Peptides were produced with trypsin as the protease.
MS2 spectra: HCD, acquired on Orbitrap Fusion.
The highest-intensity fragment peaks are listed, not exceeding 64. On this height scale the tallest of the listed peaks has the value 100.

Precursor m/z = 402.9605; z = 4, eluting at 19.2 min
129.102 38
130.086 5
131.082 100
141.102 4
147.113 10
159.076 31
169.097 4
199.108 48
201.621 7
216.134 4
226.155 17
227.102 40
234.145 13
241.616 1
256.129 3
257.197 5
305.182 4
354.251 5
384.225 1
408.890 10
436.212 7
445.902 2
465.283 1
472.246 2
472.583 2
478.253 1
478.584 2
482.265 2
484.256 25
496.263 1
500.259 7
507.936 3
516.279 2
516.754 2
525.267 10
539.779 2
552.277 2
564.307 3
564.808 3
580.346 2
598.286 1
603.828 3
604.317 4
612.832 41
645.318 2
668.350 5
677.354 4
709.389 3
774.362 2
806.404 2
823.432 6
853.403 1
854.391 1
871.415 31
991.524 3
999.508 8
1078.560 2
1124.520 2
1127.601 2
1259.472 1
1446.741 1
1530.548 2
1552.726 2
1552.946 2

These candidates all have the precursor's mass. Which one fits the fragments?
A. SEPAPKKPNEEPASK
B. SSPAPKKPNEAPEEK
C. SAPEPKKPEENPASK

(C)

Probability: 0.99
Labelled peaks: 129.102 is y_1-18, 130.086 is y_1-17, 131.082 is a_2, 141.102 is internal AP-28, 147.113 is y_1, 159.076 is b_2, 169.097 is internal AP, 199.108 is internal PE-28, 201.621 is y_4^2, 216.134 is y_2-18, 226.155 is internal PK, 227.102 is internal PE, 234.145 is y_2, 256.129 is b_3, 257.197 is internal KK, 305.182 is y_3, 354.251 is internal PKK, 384.225 is y_4-18, 408.890 is y_11^3, 436.212 is y_8^2, 484.256 is y_13^3, 500.259 is y_9^2, 507.936 is y_14^3, 516.279 is y_5, 564.307 is y_10^2, 564.808 is y_10^2+i, 580.346 is internal PEPKK, 603.828 is y_11-18^2, 604.317 is y_11-17^2, 612.832 is y_11^2, 645.318 is y_6, 668.350 is y_12-18^2, 677.354 is y_12^2, 709.389 is internal PKKPEE, 774.362 is y_7, 853.403 is y_8-18, 854.391 is y_8-17, 871.415 is y_8, 999.508 is y_9, 1127.601 is y_10